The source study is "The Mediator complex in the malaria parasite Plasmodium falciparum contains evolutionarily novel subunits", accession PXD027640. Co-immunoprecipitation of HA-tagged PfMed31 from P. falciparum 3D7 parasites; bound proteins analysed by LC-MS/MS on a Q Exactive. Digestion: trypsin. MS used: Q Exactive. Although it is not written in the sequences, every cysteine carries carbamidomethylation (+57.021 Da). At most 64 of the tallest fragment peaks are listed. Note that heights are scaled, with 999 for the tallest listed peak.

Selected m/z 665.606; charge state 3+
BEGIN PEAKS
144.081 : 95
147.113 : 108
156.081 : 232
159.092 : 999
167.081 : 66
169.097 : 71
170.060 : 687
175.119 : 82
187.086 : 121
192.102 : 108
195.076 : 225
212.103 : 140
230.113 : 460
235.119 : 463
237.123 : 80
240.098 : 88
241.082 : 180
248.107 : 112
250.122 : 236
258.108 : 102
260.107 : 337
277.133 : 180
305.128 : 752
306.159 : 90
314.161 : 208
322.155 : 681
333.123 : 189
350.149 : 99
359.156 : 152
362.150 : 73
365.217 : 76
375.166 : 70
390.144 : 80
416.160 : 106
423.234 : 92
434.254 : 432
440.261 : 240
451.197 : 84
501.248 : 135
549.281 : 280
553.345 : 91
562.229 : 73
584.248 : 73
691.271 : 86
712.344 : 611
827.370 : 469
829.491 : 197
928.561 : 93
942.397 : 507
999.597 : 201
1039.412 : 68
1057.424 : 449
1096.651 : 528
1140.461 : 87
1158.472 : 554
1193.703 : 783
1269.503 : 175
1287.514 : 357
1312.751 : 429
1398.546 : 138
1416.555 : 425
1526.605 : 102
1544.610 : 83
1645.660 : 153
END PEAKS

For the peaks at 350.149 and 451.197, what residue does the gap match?
Observed difference: 101.048. Matching residue: threonine (T). Residue mass: 101.048.

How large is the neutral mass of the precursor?
1993.796 Da = 3 × (m/z − 1.00728).

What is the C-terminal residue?
Lysine (K)

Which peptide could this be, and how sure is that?
WYTQEETDDDYDRMK
Confidence: firm, 99%

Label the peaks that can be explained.
W immonium at 159.092, a2 at 322.155, y5 at 712.344, y9 at 1158.472, y7 at 942.397, y6 at 827.370, int(TQ) at 230.113, y8 at 1057.424, y3 at 434.254, y11 at 1416.555, y10 at 1287.514, y4 at 549.281, y10-H2O at 1269.503, y13 at 1645.660, int(TQE) at 359.156, int(TQ-H2O) at 212.103, y11-H2O at 1398.546, y1 at 147.113, y12-H2O at 1526.605, int(QE) at 258.108, b2 at 350.149, int(QE-H2O) at 240.098, y9-H2O at 1140.461, b5-NH3 at 691.271, b3 at 451.197, y12 at 1544.610, b4-NH3 at 562.229, y8-H2O at 1039.412

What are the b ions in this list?
b2 and b3.

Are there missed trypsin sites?
Number missed: 1, directly after R13.

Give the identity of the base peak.
The ion W immonium gives the peak at m/z 159.092; it corresponds to the immonium ion of tryptophan.

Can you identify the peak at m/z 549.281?
m/z 549.281 is identified as y4, representing the last 4 residues (DRMK), charge 1+.